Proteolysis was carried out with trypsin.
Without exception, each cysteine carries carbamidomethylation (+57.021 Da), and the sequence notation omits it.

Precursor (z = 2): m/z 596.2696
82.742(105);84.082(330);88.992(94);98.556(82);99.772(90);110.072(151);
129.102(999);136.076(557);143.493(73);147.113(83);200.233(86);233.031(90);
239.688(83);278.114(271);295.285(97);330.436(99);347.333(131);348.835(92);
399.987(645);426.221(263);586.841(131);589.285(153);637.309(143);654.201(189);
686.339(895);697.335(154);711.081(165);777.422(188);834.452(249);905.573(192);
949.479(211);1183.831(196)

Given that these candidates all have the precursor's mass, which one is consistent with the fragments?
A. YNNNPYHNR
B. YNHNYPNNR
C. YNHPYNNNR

Choose A, YNNNPYHNR.

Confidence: 0.99
Fragment matches: [(110.072, "imm. H"), (136.076, "imm. Y"), (278.114, "b2"), (426.221, "y3"), (589.285, "y4"), (686.339, "y5")]